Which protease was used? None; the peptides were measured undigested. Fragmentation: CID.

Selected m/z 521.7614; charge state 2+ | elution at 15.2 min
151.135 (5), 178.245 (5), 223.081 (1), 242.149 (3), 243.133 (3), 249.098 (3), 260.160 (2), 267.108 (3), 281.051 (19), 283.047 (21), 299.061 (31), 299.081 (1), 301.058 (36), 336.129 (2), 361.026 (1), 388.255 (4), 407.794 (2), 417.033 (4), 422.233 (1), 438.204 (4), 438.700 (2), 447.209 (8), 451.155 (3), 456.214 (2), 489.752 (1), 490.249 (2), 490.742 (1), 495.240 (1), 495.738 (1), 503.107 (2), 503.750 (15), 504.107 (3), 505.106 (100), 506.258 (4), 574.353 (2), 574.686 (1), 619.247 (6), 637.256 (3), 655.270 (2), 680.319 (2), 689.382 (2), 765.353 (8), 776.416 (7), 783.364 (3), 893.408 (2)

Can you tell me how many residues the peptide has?
Length: 9 residues.

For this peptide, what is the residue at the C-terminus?
The residue is leucine or isoleucine (L/I).

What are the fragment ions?
260.160 is y2 | 388.255 is y3 | 574.353 is y5 | 689.382 is y6 | 776.416 is y7 | 267.108 is b2 | 655.270 is b6 | 783.364 is b7 | 456.214 is b8(2+) | 242.149 is y2-H2O | 243.133 is y2-NH3 | 249.098 is b2-H2O | 336.129 is b3-H2O | 451.155 is b4-H2O | 637.256 is b6-H2O | 765.353 is b7-H2O | 893.408 is b8-H2O | 447.209 is b8-H2O(2+)

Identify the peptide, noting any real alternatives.
EHSDSVKQL (near certain, 99%)

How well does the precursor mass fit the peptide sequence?
theoretical_mz=521.7618; error=-0.8 ppm.

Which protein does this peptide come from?
Coiled-coil alpha-helical rod protein 1 (CCHCR1, Q8TD31), residues 354 to 362.

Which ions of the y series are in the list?
y2, y3, y5, y6 and y7.

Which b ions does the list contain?
b2, b6, b7 and b8.